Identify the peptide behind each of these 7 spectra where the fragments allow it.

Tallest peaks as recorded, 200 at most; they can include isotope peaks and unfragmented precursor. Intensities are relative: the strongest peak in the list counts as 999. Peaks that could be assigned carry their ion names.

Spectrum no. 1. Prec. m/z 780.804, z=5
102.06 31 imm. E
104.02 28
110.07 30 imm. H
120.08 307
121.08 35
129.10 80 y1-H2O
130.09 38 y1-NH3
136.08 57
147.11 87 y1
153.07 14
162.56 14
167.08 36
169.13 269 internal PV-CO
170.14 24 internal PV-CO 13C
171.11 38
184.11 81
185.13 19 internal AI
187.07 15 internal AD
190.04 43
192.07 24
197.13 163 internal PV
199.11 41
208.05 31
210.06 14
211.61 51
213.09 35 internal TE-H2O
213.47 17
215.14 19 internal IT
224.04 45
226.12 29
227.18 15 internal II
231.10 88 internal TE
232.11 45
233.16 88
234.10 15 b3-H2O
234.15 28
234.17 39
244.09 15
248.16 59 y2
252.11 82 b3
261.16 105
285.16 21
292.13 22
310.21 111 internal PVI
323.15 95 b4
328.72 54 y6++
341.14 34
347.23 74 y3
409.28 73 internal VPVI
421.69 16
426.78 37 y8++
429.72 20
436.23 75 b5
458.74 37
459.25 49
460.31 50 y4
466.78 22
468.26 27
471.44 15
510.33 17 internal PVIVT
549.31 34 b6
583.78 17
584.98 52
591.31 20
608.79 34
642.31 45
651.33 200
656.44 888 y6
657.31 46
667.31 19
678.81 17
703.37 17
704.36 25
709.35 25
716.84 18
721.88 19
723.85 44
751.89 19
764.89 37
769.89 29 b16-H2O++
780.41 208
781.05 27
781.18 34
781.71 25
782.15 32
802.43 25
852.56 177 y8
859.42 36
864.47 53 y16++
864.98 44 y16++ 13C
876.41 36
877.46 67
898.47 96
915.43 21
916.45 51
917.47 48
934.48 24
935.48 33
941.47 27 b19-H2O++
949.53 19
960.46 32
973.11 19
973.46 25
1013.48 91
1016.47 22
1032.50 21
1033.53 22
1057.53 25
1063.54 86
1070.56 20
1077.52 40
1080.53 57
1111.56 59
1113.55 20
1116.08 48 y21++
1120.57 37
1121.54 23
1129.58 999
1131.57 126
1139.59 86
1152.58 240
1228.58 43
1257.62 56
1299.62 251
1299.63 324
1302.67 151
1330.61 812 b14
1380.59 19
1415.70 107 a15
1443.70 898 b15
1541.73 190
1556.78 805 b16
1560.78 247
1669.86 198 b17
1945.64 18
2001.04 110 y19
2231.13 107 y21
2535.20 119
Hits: {"GGHAIITADHGNADILITESGEPHTAH(+15.99)TTNPVPVIVTK": 0.15, "GGHAIITADHGNADILITESGEPH(+15.99)TAHTTNPVPVIVTK": 0.15, "GGHAIITADHGNADILITESGEP(+15.99)HTAHTTNPVPVIVTK": 0.10}
The doubt is over which residue is modified.
Measured neutral mass: 3898.984 Da

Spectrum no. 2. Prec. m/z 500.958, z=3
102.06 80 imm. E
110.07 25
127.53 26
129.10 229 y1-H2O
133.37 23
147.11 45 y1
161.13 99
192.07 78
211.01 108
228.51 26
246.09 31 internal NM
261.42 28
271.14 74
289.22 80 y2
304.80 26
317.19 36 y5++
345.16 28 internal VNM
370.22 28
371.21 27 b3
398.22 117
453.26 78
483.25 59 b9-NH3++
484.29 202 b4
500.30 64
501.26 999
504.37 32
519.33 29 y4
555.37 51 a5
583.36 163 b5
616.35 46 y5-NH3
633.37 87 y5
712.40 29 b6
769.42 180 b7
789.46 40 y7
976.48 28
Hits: {"DRVLVEGVNMVK(+14.02)K": 0.90}
Matched intensity: 44%
Measured neutral mass: 1499.852 Da

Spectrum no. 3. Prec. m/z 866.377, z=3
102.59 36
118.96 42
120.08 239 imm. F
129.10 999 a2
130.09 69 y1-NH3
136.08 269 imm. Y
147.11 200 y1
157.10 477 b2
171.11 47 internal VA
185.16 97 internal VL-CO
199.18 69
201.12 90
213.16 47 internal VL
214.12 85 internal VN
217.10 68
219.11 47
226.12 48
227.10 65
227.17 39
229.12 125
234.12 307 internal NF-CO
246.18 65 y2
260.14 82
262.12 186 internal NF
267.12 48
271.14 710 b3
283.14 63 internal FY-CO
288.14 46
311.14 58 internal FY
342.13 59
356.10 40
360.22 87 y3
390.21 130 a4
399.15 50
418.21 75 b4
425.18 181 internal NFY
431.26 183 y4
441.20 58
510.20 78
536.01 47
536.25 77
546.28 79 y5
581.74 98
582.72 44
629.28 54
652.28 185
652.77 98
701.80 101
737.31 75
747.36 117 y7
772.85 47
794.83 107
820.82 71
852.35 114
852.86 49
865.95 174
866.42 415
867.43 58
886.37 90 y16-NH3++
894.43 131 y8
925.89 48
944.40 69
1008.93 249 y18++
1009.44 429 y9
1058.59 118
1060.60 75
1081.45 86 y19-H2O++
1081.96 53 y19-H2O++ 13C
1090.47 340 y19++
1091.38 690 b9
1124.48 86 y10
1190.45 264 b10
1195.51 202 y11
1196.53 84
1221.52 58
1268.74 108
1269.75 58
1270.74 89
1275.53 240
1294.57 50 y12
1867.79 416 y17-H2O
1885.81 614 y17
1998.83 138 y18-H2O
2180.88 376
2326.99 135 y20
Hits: {"GVNFYMPEDVLVADDFSNDANVK and a calcium ion in place of two protons (+37.947 Da), position not fixed by the fragments": 0.90}
Measured neutral mass: 2596.109 Da

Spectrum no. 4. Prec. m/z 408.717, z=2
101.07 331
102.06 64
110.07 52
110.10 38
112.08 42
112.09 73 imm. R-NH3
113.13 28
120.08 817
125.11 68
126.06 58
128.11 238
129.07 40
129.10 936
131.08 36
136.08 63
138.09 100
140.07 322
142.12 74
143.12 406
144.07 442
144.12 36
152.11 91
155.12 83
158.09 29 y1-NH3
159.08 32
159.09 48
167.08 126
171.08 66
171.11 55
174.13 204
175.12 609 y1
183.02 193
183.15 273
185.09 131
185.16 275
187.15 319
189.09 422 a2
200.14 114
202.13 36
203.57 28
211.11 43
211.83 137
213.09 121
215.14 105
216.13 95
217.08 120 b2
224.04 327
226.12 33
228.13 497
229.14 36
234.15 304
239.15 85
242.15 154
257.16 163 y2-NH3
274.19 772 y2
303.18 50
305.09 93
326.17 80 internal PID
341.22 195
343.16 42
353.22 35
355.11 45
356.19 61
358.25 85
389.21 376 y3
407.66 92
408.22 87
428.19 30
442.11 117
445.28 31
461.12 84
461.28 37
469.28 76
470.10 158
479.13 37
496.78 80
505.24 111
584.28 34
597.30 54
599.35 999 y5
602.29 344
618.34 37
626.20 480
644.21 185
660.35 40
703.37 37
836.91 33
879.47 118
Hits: {"DTPIDVR with an M+1 precursor": 0.90}
Matched intensity: 25%
Measured neutral mass: 815.419 Da (M+1 peak)

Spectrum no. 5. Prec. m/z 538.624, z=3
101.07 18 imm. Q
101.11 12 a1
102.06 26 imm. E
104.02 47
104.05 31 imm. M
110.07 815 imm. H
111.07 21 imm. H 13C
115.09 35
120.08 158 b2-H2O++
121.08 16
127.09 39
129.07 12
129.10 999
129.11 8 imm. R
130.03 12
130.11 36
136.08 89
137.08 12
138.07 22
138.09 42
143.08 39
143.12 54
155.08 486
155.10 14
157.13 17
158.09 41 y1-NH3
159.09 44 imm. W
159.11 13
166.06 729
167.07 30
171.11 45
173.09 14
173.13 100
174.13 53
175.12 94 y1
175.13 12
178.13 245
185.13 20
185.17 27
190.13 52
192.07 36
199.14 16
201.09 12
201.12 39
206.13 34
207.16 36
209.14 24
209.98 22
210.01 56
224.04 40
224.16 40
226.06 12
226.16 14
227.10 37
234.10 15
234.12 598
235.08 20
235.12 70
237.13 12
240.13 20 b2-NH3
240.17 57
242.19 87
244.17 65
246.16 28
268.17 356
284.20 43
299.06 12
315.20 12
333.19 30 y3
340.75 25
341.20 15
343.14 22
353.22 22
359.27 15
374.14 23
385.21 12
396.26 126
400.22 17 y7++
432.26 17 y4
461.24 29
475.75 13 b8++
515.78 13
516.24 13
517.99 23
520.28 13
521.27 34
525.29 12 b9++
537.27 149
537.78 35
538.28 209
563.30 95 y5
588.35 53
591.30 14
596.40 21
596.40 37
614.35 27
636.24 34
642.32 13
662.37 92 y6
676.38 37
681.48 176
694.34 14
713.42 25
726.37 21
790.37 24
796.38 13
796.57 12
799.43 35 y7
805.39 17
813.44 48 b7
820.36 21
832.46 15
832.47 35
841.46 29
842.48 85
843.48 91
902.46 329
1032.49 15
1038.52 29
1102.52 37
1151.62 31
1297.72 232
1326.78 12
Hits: {"KQAELGWHVMVTGR with an M+2 precursor": 0.45}
Measured neutral mass: 1612.850 Da (M+2 peak)

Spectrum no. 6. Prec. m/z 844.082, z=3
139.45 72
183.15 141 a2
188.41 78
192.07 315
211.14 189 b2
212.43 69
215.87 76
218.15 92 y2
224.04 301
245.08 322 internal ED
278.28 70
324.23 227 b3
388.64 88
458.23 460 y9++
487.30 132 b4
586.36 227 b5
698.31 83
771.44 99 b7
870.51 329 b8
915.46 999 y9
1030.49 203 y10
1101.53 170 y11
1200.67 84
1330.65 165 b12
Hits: {"PILYVANVSEDEVADPSGNENVAK": 0.90}
Matched intensity: 75%
Measured neutral mass: 2529.224 Da

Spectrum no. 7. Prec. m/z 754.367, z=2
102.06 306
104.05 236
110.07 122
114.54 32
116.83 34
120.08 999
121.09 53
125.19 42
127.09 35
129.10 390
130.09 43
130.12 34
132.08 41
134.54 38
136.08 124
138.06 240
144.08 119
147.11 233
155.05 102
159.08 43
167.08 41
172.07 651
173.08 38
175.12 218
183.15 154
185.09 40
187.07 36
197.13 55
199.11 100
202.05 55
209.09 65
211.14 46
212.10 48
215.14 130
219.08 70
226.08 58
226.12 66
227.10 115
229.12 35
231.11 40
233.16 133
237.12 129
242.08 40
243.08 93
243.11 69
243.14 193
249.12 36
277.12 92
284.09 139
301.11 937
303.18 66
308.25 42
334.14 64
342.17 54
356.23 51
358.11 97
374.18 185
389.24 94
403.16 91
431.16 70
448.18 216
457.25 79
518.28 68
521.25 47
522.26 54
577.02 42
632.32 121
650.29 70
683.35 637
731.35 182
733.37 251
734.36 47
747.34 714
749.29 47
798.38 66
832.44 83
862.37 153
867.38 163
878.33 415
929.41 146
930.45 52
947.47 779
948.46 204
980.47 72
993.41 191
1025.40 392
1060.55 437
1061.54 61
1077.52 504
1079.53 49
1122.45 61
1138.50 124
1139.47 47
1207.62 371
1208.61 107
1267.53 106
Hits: unidentified
Measured neutral mass: 1506.719 Da

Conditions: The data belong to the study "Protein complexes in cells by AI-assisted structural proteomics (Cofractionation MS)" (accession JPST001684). The analysed material came from Bacillus subtilis subsp. subtilis str. 168. Digestion enzyme: trypsin. Instrument = Q Exactive.